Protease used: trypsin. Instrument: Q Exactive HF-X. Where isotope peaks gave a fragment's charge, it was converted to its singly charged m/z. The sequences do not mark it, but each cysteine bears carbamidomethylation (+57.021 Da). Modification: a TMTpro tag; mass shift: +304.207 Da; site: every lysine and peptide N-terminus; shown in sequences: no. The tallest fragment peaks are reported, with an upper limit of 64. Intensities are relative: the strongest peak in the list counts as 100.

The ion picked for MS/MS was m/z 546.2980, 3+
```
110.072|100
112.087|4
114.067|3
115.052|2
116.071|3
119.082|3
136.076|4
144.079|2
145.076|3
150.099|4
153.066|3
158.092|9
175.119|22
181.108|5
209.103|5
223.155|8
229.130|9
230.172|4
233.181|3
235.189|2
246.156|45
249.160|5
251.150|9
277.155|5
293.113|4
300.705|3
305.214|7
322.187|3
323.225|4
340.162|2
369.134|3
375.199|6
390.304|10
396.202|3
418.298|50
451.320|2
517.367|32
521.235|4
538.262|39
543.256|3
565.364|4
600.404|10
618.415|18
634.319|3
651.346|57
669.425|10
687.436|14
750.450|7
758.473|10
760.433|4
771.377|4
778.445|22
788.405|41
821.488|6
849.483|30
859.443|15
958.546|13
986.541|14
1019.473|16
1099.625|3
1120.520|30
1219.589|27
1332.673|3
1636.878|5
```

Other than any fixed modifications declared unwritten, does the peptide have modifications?
No, none.

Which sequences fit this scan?
IVTCAHLYEAR
Confidence in the match: 0.99

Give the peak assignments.
- Imm-H, 110.072
- Imm-R-NH3, 112.087
- Imm-Y, 136.076
- y1-NH3, 158.092
- y1, 175.119
- internal-AH-CO, 181.108
- internal-AH, 209.103
- internal-HL-CO, 223.155
- y2-NH3, 229.130
- y2, 246.156
- internal-LY-CO, 249.160
- internal-HL, 251.150
- internal-LY, 277.155
- internal-YE, 293.113
- cleaved tag, 305.214
- internal-AHL, 322.187
- internal-CAH, 369.134
- y3, 375.199
- a1, 390.304
- b1, 418.298
- b2, 517.367
- y4-NH3, 521.235
- y4, 538.262
- internal-HLYE, 543.256
- b3-H2O, 600.404
- b3, 618.415
- y5-NH3, 634.319
- y5, 651.346
- a4, 750.450
- b4-H2O, 760.433
- y6-NH3, 771.377
- b4, 778.445
- y6, 788.405
- a5, 821.488
- b5, 849.483
- y7, 859.443
- a6, 958.546
- b6, 986.541
- y8, 1019.473
- b7, 1099.625
- y9, 1120.520
- y10, 1219.589
- precursor, 1636.878

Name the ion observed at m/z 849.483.
At m/z 849.483: b5, corresponding to the first 5 residues (IVTCA), charge 1+.